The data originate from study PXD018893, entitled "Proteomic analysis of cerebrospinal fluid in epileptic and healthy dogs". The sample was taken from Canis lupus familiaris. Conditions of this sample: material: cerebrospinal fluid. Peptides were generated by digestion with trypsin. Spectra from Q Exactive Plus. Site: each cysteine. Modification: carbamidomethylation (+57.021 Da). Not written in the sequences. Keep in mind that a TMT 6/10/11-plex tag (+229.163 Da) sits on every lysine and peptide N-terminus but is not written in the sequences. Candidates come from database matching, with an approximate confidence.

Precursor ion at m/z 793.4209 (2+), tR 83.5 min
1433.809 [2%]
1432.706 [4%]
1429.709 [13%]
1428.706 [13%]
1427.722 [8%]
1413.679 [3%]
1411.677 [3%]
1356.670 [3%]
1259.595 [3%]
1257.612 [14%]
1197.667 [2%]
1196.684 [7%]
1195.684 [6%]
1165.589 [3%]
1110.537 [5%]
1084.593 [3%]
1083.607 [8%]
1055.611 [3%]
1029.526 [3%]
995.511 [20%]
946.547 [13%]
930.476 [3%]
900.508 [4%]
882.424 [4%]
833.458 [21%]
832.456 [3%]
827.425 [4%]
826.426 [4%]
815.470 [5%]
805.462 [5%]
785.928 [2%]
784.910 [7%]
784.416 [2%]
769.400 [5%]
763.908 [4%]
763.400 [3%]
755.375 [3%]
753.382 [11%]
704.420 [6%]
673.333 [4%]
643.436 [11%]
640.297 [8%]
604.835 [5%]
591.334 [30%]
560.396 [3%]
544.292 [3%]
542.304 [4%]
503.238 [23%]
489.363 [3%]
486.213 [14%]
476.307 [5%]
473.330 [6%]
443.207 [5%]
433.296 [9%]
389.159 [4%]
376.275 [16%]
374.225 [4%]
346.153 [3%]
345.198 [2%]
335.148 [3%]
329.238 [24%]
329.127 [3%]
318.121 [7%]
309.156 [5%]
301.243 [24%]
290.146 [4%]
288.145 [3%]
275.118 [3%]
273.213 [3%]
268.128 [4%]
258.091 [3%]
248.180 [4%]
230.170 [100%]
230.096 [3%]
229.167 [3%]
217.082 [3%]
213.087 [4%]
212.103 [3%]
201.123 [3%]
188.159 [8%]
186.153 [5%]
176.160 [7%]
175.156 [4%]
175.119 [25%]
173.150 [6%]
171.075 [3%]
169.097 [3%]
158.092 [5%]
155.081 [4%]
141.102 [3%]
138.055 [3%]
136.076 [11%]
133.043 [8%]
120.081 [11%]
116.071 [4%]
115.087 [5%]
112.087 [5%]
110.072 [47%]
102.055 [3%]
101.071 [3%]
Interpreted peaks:
  230.170 intact tag
  110.072 imm. H
  591.334 b3
  175.119 y1
  329.238 b1
  301.243 a1
  503.238 y4
  833.458 b5
  995.511 y8
  1257.612 y10
  486.213 y4-NH3
  946.547 b6
  120.081 imm. F
  753.382 y6
  1083.607 b7
  640.297 y5
  133.043 imm. C(cam)
  318.121 y2-NH3
  784.910 p-NH3(2+)
  704.420 b4
  476.307 b2
  1110.537 y9
  112.087 imm. R-NH3
  158.092 y1-NH3
  805.462 a5
  542.304 b7(2+)
  389.159 y3-NH3
  882.424 y7
  169.097 int PA
  102.055 imm. E
  141.102 int PA-CO
  329.127 int PAC
  335.148 y2
  1055.611 a7
  784.416 p-H2O(2+)
Suggested sequence: VFDLELHPACR [0.99]
Calculated monoisotopic mass: 1584.8285 Da
Intensity explained: 61%
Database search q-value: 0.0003
Source protein: Procollagen C-endopeptidase enhancer (PCOLCE, A0A8C0YXT5)
Protein's organism: Canis lupus
Measured neutral mass: 1584.827 Da
Stretches of unproven order: P8-A9